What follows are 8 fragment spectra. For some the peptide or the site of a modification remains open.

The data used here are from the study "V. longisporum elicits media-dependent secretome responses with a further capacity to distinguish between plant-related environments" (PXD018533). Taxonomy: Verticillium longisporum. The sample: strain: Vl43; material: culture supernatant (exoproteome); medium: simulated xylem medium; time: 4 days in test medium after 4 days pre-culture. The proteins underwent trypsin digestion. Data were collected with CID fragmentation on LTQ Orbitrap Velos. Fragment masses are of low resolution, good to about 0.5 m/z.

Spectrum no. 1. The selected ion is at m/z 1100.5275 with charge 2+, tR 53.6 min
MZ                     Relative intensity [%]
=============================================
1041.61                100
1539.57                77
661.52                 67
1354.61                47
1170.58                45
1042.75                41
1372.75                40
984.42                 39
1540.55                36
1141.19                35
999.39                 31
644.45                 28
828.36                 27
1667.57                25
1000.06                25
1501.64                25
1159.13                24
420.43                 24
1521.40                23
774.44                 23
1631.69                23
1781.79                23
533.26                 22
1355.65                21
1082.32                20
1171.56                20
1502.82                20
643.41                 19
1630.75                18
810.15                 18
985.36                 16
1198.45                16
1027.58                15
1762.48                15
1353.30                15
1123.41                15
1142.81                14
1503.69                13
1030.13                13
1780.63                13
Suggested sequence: TTFGYEEW[Oxidation]EGPLIQISGEK
Confidence in the match: fairly confident
Intensity explained: 70% | Precursor neutral mass: 2199.040 Da
Assignments:
420.43  y4+
533.26  y5+
661.52  y6+
774.44  y7+
984.42  y9+
1041.61  y10+
1170.58  y11+
1372.75  y12+
1501.64  y13+
1630.75  y14+
999.39  y17++
828.36  b7+
1030.13  b8+
1539.57  b13+
1667.57  b14+
1780.63  b15+
643.41  y6-H2O+
810.15  b7-H2O+
1198.45  b10-H2O+
985.36  y9+ iso1
1042.75  y10+ iso1
1171.56  y11+ iso1
1502.82  y13+ iso1
1540.55  b13+ iso1
1631.69  y14+ iso1

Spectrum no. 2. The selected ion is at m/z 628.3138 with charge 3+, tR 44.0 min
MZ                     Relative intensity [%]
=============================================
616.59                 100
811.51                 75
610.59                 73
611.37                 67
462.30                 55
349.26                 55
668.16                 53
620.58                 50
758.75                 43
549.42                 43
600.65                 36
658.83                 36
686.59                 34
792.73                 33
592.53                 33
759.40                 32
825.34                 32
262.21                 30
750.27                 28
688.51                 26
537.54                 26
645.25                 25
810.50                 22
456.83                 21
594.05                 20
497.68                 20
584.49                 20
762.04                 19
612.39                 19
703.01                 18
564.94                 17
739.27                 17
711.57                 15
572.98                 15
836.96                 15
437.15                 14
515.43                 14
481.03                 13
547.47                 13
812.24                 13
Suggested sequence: AYTTQSSAPWGLASISSR
Confidence in the match: confident
Intensity explained: 48% | Precursor neutral mass: 1881.920 Da
Assignments:
262.21  y2+
349.26  y3+
462.30  y4+
549.42  y5+
620.58  y6+
537.54  y10++
572.98  y11++
616.59  y12++
825.34  y16++
437.15  b4+
739.27  b7+
810.50  b8+
547.47  b10++
668.16  b13++
711.57  b14++
811.51  b16++

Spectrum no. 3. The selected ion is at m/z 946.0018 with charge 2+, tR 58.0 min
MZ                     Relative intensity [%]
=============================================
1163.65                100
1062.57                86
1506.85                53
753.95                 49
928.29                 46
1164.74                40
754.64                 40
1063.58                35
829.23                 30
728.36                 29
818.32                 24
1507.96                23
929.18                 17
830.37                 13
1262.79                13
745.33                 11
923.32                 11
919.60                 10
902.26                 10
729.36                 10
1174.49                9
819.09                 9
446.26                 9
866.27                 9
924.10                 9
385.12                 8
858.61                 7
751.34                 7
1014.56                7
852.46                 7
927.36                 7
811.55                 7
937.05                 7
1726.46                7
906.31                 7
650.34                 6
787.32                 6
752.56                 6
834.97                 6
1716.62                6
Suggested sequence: AAIQ[Deamidated]PFVTPLTTFGEAAR
Confidence in the match: fairly confident
Intensity explained: 66% | Precursor neutral mass: 1889.989 Da
Assignments:
446.26  y4+
650.34  y6+
751.34  y7+
852.46  y8+
1062.57  y10+
1163.65  y11+
1262.79  y12+
1506.85  y14+
753.95  y14++
818.32  y15++
385.12  b4+
728.36  b7+
866.27  y16-H2O++
811.55  b8-H2O+
937.05  p-H2O++
729.36  b7+ iso1
1063.58  y10+ iso1
1164.74  y11+ iso1
1507.96  y14+ iso1

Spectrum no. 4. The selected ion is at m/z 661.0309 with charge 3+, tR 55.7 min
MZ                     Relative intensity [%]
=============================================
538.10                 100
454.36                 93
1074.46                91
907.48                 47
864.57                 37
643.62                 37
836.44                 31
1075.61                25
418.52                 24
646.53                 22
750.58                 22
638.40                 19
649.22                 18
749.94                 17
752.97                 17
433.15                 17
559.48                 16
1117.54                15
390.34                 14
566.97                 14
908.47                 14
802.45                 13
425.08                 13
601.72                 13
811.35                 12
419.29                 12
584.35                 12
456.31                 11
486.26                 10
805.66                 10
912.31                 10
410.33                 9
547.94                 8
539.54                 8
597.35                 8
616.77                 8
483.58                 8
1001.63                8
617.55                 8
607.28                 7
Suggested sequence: QGLAIPQAGAPLPELFSGSK
Confidence in the match: fairly confident
Intensity explained: 61% | Precursor neutral mass: 1980.071 Da
Assignments:
638.40  y6+
864.57  y8+
1074.46  y10+
538.10  y10++
601.72  y12++
749.94  y15++
836.44  b9+
907.48  b10+
454.36  b10++
1117.54  b12+
559.48  b12++
802.45  b16++
908.47  b10+ iso1
1075.61  y10+ iso1

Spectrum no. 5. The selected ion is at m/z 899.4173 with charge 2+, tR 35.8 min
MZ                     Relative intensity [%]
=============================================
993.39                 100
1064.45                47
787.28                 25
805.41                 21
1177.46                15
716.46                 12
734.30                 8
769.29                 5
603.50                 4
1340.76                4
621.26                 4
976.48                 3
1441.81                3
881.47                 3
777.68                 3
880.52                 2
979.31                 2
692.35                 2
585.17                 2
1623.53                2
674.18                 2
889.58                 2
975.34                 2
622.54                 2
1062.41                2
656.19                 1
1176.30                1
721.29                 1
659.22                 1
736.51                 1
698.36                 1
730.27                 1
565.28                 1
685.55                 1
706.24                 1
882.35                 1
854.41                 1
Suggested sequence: GSVITYIAPC[Carbamidomethyl]NGDC[Propionamide]TR
Confidence in the match: leaning
Precursor neutral mass: 1796.820 Da
Assignments:
565.28  y4+
993.39  y8+
1064.45  y9+
1177.46  y10+
1340.76  y11+
1441.81  y12+
777.68  y13++
621.26  b6+
734.30  b7+
805.41  b8+
976.48  y8-NH3+
603.50  b6-H2O+
716.46  b7-H2O+
787.28  b8-H2O+

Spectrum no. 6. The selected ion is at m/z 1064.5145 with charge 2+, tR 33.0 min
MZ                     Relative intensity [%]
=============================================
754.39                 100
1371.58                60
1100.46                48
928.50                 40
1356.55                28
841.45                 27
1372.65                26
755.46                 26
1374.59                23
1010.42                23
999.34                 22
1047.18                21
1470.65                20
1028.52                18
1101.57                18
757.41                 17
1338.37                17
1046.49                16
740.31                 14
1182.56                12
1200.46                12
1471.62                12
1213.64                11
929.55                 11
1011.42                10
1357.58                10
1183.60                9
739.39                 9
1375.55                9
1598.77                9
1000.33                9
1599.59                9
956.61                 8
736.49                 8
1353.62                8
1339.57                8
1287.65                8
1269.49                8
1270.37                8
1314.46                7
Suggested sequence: SQ[Deamidated]NQAQVGTLTASSPPYSYK
Confidence in the match: tentative
Could also be: SQN[Deamidated]QAQVGTLTASSPPYSYK - doubtful; SQNQ[Deamidated]AQVGTLTASSPPYSYK - doubtful; SQNQAQ[Deamidated]VGTLTASSPPYSYK - doubtful
Precursor neutral mass: 2127.014 Da
Assignments (first sequence):
754.39  y6+
841.45  y7+
928.50  y8+
999.34  y9+
1100.46  y10+
1213.64  y11+
1314.46  y12+
1371.58  y13+
1470.65  y14+
1598.77  y15+
956.61  y18++
757.41  b7+
1028.52  b10+
1200.46  b12+
1287.65  b13+
1374.59  b14+
1353.62  y13-H2O+
739.39  b7-H2O+
740.31  b7-NH3+
1010.42  b10-H2O+
1182.56  b12-H2O+
1269.49  b13-H2O+
1356.55  b14-H2O+
755.46  y6+ iso1
929.55  y8+ iso1
1000.33  y9+ iso1
1101.57  y10+ iso1
1183.60  b12-H2O+ iso1
1270.37  b13-H2O+ iso1
1372.65  y13+ iso1
1375.55  b14+ iso1
1599.59  y15+ iso1

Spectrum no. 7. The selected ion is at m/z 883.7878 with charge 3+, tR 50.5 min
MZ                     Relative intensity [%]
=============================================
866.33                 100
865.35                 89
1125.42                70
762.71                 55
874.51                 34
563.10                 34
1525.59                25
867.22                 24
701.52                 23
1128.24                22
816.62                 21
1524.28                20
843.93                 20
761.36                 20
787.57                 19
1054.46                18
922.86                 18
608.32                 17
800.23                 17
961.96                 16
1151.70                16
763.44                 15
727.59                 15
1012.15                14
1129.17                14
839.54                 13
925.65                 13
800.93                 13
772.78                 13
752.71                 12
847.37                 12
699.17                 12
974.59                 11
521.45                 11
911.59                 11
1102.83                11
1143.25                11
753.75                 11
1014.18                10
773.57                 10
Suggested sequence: TIYFTPNAGYPEVAPVEVPAGQ[Deamidated]SIK
Confidence in the match: tentative
Precursor neutral mass: 2648.342 Da
Assignments:
800.23  y8+
1125.42  y11+
563.10  y11++
761.36  y15++
1012.15  y20++
1128.24  b10+
727.59  b13++
762.71  b14++
925.65  b17++
1151.70  b22++
1129.17  b10+ iso1

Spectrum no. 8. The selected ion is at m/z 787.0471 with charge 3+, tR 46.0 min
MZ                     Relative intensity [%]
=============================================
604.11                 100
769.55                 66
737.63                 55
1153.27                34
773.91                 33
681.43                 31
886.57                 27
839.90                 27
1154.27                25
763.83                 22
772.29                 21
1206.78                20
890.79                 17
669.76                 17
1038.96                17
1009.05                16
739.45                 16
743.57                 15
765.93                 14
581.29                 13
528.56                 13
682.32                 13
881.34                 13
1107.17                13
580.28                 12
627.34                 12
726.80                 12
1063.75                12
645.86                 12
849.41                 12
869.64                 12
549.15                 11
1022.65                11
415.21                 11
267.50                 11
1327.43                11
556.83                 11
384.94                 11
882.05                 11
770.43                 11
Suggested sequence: GLLC[Carbamidomethyl]EAQNPGLPSEVITC[Carbamidomethyl]GESK
Confidence in the match: fairly confident
Intensity explained: 48% | Precursor neutral mass: 2358.119 Da
Assignments:
580.28  y5+
681.43  y6+
1022.65  y9+
1206.78  y11+
604.11  y11++
737.63  y14++
1038.96  y19++
772.29  b7+
886.57  b8+
669.76  b13++
839.90  b16++
890.79  b17++
1063.75  b20++
1107.17  b21++
682.32  y6+ iso1